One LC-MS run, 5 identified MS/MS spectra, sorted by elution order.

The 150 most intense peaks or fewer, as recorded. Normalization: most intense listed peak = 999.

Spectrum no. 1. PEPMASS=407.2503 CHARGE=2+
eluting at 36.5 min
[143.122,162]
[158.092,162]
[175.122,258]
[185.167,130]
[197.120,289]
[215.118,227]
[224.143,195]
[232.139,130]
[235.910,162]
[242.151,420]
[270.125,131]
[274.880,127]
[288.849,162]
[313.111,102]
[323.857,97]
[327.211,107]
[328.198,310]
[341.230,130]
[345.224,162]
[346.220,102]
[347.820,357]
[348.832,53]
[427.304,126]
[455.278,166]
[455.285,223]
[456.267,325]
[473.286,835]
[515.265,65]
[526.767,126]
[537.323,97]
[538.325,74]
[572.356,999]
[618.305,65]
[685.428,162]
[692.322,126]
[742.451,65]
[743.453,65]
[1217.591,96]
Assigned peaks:
- y1, 175.122
- y2, 232.139
- y3, 345.224
- y4, 473.286
- y5, 572.356
- y6, 685.428
- y7, 742.451
- b3, 242.151
- y1-NH3, 158.092
- y2-NH3, 215.118
- y3-NH3, 328.198
- b3-H2O, 224.143
Putative IDs:
1) AGLVQLGR (0.99)

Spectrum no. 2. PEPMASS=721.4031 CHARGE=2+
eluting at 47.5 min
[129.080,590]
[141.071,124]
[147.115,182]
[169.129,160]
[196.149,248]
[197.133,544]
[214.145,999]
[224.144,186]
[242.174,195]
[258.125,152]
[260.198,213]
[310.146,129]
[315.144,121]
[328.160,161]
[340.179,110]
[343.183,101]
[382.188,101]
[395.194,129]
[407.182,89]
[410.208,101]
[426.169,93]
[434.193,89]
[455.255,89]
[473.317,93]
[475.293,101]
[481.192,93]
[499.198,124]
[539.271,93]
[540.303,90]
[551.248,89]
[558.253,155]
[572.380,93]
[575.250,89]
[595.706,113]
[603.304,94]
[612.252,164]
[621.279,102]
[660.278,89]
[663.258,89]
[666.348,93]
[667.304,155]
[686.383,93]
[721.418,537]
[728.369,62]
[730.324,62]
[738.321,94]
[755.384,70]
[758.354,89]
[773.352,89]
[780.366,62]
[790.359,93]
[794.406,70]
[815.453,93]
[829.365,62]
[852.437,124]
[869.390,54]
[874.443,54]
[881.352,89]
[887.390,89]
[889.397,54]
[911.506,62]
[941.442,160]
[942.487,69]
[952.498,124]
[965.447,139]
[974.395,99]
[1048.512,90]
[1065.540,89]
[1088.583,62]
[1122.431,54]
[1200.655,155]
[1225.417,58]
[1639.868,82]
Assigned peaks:
- y1, 147.115
- y2, 260.198
- y4, 473.317
- y5, 572.380
- y7, 815.453
- y11, 1200.655
- b2-H2O, 224.144
- b8-H2O, 852.437
- b10-H2O, 1065.540
Putative IDs:
1) QILGSQENVNVIK (0.90)

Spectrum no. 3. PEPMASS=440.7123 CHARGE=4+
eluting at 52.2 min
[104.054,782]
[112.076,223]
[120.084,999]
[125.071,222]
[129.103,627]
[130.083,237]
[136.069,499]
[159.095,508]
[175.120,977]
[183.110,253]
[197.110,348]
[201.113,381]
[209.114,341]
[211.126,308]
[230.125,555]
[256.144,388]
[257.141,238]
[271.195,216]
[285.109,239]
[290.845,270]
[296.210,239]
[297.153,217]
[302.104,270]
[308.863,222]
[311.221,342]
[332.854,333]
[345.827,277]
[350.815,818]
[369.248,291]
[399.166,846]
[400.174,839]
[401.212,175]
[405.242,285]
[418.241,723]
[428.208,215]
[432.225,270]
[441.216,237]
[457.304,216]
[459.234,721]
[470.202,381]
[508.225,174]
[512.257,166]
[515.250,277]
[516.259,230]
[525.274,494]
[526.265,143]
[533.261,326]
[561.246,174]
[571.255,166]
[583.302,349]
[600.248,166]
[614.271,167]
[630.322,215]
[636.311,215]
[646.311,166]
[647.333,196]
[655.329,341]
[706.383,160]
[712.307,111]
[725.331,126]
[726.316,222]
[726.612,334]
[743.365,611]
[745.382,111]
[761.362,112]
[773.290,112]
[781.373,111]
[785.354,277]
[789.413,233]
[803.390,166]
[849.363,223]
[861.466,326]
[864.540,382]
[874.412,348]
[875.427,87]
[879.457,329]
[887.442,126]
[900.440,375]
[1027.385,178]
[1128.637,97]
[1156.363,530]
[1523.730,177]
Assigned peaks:
- y1, 175.120
- y3, 418.241
- y4, 533.261
- y7²⁺, 459.234
- b4, 512.257
- y3-NH3, 401.212
- y3-NH3²⁺, 201.113
- y4-H2O, 515.250
- y6-NH3, 803.390
- y7-NH3, 900.440
- immonium M, 104.054
Putative IDs:
1) LPWDAEMPMRDKDR (0.90)

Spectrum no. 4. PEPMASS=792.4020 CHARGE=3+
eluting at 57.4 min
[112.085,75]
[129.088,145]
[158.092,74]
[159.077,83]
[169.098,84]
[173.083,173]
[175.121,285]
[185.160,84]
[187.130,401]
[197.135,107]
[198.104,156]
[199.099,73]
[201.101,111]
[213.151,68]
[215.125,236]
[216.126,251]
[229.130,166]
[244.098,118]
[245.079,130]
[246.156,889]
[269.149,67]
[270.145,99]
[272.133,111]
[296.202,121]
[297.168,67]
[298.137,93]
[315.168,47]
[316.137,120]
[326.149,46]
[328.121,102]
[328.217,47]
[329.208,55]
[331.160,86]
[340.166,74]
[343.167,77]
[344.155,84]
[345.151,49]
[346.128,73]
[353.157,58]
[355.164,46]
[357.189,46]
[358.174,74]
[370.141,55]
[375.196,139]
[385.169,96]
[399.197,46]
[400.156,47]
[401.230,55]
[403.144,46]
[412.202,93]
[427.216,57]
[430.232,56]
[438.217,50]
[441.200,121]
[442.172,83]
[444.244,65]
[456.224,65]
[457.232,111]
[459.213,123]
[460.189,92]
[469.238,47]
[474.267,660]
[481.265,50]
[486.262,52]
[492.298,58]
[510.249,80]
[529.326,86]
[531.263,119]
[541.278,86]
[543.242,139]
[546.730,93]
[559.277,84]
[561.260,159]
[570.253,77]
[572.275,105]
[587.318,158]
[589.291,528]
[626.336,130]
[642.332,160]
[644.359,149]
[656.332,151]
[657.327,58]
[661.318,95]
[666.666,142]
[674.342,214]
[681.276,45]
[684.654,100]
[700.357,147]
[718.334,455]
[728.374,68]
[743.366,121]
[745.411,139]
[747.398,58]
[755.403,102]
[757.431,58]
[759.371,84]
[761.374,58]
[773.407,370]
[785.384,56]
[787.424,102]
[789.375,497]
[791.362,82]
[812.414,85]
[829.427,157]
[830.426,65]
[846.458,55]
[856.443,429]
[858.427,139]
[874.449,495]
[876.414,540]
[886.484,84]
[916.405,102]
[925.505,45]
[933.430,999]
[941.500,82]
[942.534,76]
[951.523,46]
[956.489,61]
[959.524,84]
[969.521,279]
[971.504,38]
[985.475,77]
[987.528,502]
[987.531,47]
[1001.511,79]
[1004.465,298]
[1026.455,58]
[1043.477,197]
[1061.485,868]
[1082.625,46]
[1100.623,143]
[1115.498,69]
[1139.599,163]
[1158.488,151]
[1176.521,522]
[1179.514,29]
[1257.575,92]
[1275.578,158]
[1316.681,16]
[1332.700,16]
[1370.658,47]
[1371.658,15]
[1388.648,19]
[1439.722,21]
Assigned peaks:
- y1, 175.121
- y2, 246.156
- y3, 375.196
- y4, 474.267
- y5, 589.291
- y6, 718.334
- y7, 789.375
- y8, 876.414
- y9, 933.430
- y10, 1004.465
- y11, 1061.485
- y12, 1176.521
- y13, 1275.578
- y14, 1388.648
- b5, 529.326
- b6, 644.359
- b7, 773.407
- b8, 874.449
- b9, 987.528
- b10, 1100.623
- b17²⁺, 829.427
- y1-NH3, 158.092
- y2-NH3, 229.130
- y3-H2O, 357.189
- y3-NH3, 358.174
- y4-NH3, 457.232
- y5-NH3, 572.275
- y9-NH3, 916.405
- y11-H2O, 1043.477
- y12-H2O, 1158.488
- y13-H2O, 1257.575
- y14-H2O, 1370.658
- b3-H2O, 296.202
- b7-H2O, 755.403
- b8-H2O, 856.443
- b9-H2O, 969.521
- b10-H2O, 1082.625
- a7, 745.411
- a8, 846.458
- int. SA, 159.077
- int. SKD, 331.160
- int. SAED, 403.144
- int. VSKD, 430.232
- y14-H2O isotope, 1371.658
Putative IDs:
1) ITVSKDETIIVDGAGSAEDVEAR (0.99)

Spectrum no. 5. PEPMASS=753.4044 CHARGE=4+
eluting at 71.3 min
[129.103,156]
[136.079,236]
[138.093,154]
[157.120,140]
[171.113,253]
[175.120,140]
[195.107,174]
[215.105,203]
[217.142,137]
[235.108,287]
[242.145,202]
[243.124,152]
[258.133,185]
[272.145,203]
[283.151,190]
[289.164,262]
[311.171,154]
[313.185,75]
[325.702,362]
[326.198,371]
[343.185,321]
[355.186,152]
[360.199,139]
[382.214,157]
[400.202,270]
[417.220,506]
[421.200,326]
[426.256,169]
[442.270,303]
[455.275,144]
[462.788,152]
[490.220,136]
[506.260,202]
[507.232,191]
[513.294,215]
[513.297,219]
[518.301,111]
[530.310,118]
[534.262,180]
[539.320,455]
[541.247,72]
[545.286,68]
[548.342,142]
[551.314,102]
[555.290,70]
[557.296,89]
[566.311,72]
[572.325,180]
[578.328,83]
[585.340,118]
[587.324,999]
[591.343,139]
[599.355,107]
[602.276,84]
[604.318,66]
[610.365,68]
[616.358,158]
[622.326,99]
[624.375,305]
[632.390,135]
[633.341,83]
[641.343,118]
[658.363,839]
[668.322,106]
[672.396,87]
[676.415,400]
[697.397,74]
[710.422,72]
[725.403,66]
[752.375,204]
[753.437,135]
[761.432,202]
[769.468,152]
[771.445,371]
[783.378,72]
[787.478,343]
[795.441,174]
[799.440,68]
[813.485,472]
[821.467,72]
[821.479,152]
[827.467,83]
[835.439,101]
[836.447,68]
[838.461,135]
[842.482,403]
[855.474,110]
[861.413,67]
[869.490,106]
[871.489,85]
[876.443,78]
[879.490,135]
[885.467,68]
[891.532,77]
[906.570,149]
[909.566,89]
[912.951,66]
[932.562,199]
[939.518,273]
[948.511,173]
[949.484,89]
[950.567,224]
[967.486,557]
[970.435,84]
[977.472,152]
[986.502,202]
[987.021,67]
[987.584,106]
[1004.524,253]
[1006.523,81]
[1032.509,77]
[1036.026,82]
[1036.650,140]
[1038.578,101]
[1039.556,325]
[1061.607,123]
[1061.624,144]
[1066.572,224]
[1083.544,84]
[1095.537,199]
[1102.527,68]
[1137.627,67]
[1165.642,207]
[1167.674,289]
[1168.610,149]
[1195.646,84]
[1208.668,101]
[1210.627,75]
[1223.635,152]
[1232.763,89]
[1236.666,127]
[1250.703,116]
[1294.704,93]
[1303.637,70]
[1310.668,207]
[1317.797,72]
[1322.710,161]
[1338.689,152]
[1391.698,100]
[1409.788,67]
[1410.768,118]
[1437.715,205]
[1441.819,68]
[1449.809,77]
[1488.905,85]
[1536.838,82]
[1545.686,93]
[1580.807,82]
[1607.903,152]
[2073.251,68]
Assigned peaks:
- y1, 175.120
- y3, 289.164
- y4, 360.199
- y5, 417.220
- y6, 530.310
- y7, 587.324
- y8, 658.363
- y9, 771.445
- y10, 842.482
- y13²⁺, 585.340
- b2, 235.108
- b5, 534.262
- b8, 876.443
- b9, 1004.524
- b12²⁺, 622.326
- y5-NH3, 400.202
- y8-NH3, 641.343
- b9-H2O, 986.502
- b10-H2O, 1083.544
- b13-H2O, 1338.689
- b18-NH3²⁺, 912.951
- b19-NH3²⁺, 977.472
- b23-NH3²⁺, 1168.610
- a5, 506.260
- int. ALAG, 313.185
- immonium Y, 136.079
Putative IDs:
1) YAEGIVDKQPAAIRGNASEVVALAGLGAGGR (0.90)

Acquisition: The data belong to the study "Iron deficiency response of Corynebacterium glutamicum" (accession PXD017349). Taxon: Corynebacterium glutamicum ATCC 13032. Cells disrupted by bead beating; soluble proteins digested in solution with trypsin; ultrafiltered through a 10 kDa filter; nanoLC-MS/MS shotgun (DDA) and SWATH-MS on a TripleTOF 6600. Recorded for this sample: strain: ATCC 13032; genotype: wild type; material: cells; medium: glucose minimal medium; time: late exponential phase; treatment: regular iron; dose: 36 µM iron. Enzymatic digestion was performed using trypsin. Mass spectrometer: TripleTOF 6600.